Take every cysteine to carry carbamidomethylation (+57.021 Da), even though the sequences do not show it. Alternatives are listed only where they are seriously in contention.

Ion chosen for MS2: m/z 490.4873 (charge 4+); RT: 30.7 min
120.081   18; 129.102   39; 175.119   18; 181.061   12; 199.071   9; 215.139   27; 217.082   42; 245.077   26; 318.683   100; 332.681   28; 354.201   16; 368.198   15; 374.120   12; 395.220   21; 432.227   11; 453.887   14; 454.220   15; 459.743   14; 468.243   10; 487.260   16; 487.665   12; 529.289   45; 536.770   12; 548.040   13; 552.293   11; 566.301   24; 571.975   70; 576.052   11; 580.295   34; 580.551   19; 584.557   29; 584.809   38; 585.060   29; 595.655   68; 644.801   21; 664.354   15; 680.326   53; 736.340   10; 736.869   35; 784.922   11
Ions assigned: 680.326 [y12(2+)], 217.082 [a2], 736.869 [y13(2+)], 245.077 [b2], 175.119 [y1], 454.220 [y12(3+) M+1], 453.887 [y12(3+)], 536.770 [y9(2+)], 374.120 [b3], 468.243 [y8(2+)], 736.340 [y6]
Candidate peptides:
- DEEILAESHAKCESKGR | 99%
Modified residues: only the fixed ones | Calculated mass: 1957.9164 Da | Bond coverage: 8 of 16 | Species: Trichoplusia ni | Termini: one end was not made by the enzyme

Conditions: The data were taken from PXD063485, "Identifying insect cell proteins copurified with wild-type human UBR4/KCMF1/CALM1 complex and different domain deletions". Origin (species): Trichoplusia ni. Sample conditions: strain: High Five cells; material: purified recombinant human UBR4/KCMF1/CALM1 complex with copurified insect proteins; extract: HisTrap affinity and size-exclusion purification. Protein digestion was performed with Asp-N. The spectra come from Orbitrap Exploris 480, and fragmentation was by HCD.